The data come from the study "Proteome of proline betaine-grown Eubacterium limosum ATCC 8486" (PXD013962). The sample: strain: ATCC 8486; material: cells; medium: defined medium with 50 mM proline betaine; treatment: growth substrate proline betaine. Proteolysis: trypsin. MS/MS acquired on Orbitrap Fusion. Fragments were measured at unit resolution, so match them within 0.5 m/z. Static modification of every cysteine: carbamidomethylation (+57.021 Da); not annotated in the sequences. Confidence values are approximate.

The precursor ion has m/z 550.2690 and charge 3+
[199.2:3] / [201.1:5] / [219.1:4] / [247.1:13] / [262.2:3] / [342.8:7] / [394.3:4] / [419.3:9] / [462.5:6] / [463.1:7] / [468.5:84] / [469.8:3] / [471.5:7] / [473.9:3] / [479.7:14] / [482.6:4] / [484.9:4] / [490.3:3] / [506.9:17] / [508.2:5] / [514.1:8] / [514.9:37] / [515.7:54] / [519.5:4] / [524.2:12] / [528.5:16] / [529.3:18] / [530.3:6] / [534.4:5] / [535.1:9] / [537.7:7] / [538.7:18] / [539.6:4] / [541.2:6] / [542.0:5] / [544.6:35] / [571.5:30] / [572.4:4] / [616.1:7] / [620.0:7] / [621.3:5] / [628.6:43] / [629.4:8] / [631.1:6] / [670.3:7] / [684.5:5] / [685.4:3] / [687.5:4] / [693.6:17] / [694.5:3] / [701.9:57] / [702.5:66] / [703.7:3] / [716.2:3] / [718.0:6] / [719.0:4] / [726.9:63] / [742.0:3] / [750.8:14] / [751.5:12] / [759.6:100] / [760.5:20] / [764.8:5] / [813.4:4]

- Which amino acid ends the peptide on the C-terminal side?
  R, arginine.

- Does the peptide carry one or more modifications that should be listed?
  The answer is no.

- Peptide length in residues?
  13 residues long.

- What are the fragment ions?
  y3 +MLR (419.3), y5 +HQ (684.5), y6 +E (813.4), y8^2+ +SK (514.9), y9^2+ +L (571.5), y10^2+ +N (628.6), y11^2+ +F (701.9), y11^3+ (468.5), y12^2+ +D (759.6), y12^3+ (506.9), b2 +MD (247.1), b3 +F (394.3), b4 +N (508.2), b5 +L (621.3), y4-H2O (529.3), a2 (219.1), precursor-H2O^3+ (544.6), y5 iso1 (685.4)

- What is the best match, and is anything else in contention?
  MDFNLSKEHQMLR
Conf.: 99%

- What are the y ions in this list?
  y3, y5, y6, y8, y9, y10, y11 and y12.

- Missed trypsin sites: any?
  No cut occurred after K7, so the count is 1.

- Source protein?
  Acyl-CoA dehydrogenase (B2M23_01180, A0AAC9W1U1), residues 1 to 13.